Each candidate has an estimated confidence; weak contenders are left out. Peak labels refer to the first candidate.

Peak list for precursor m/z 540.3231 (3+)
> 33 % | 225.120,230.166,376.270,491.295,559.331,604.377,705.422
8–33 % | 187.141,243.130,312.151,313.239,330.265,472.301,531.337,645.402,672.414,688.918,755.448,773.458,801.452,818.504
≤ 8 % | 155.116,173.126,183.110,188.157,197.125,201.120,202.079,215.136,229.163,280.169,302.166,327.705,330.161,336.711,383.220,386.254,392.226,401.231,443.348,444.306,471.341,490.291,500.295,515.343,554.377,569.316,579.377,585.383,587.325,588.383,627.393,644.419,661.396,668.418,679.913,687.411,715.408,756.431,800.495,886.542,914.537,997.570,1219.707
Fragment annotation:
m/z 376.270: y(1) +K[TMT6plex]
m/z 491.295: y(2) +D
m/z 604.377: y(3) +L
m/z 705.422: y(4) +T
m/z 818.504: y(5) +L
m/z 588.383: y(6) 2+ +K[TMT6plex]
m/z 645.402: y(7) 2+ +N
m/z 688.918: y(8) 2+ +S
m/z 243.130: b(2) +[Acetyl]-SL
m/z 330.161: b(3) +S
m/z 801.452: b(5) +NK[TMT6plex]
m/z 401.231: b(5) 2+
m/z 914.537: b(6) +L
m/z 687.411: y(4)-H2O
m/z 800.495: y(5)-H2O
m/z 579.377: y(6)-H2O 2+
m/z 679.913: y(8)-H2O 2+
m/z 225.120: b(2)-H2O
m/z 312.151: b(3)-H2O
m/z 392.226: b(5)-H2O 2+
m/z 997.570: b(7)-H2O
m/z 215.136: a(2)
m/z 302.166: a(3)
m/z 773.458: a(5)
m/z 886.542: a(6)
m/z 173.126: int(LS-CO)
m/z 183.110: int(LS-H2O)
m/z 201.120: int(LS)
m/z 202.079: int(SN)
m/z 443.348: int(K[TMT6plex]L-CO)
m/z 444.306: int(NK[TMT6plex]-CO)
m/z 471.341: int(K[TMT6plex]L)
m/z 472.301: int(NK[TMT6plex])
m/z 559.331: int(SNK[TMT6plex])
m/z 585.383: int(NK[TMT6plex]L)
m/z 672.414: int(LSNK[TMT6plex])
m/z 230.166: tag ion
Ranked matches:
#1 [Acetyl]-SLSNK[TMT6plex]LTLDK[TMT6plex]: 99%
PTMs: acetylation on the N-terminus, a TMT 6/10/11-plex tag on K5 and a TMT 6/10/11-plex tag on K10
Molecular formula: C66[13C]8H129N15[15N]2O22
Theoretical neutral mass: 1617.9707 Da
Precursor mass error: -14.3 ppm
Cleavages seen: 8 of 9
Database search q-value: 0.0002

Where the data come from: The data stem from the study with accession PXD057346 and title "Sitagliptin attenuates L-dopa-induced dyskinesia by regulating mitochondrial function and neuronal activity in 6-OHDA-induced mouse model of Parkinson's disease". Species sampled: Mus musculus. Peptides were produced with trypsin as the protease. Tandem mass spectra were obtained on Orbitrap Exploris 240 by means of HCD fragmentation.